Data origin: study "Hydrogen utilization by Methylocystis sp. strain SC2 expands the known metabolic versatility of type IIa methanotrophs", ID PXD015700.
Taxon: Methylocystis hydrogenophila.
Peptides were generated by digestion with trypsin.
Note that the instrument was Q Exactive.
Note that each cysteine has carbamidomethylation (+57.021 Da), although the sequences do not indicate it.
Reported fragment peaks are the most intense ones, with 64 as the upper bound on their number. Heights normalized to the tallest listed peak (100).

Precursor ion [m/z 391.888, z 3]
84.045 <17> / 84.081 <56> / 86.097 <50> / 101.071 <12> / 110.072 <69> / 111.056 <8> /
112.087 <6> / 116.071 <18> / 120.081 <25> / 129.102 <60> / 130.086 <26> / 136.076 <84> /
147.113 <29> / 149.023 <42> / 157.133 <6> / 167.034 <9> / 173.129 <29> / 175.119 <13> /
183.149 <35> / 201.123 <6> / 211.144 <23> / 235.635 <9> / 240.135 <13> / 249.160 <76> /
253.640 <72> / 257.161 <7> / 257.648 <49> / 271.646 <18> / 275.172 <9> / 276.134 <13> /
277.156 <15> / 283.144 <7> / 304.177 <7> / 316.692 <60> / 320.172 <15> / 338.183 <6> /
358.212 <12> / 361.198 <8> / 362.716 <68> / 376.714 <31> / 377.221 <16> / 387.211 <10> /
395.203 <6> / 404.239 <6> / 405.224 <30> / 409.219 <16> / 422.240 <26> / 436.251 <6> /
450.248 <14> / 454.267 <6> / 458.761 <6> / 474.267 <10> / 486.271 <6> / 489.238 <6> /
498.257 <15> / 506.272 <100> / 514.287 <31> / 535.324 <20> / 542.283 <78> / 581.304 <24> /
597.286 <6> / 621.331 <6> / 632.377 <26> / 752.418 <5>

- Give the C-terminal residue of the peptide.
  Lysine, K.

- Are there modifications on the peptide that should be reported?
  The answer is no.

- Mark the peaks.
  84.05 immonium Q-NH3, 84.08 immonium K-NH3, 86.10 immonium L/I, 101.07 immonium Q, 110.07 immonium H, 112.09 immonium R-NH3, 120.08 immonium F, 129.10 y1-H2O, 130.09 y1-NH3, 147.11 y1, 257.16 y2-H2O, 271.65 b4++, 275.17 y2, 304.18 b2, 316.69 y5++, 320.17 b5++, 358.21 int. PLF, 376.71 b6++, 387.21 b3-H2O, 405.22 b3, 422.24 y3, 450.25 b7++, 486.27 int. PLFQ, 514.29 a4, 535.32 y4, 542.28 b4, 621.33 b5-H2O, 632.38 y5, 752.42 b6

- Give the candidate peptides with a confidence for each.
  RFTHPLFQK [firm]

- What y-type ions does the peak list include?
  y1, y2, y3, y4 and y5.

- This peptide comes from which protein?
  Small ribosomal subunit protein uS17 (rpsQ, A0A9W6LTJ0, Methylocystis echinoides), residues 26 to 34; it is shared, with other genes numbering 1.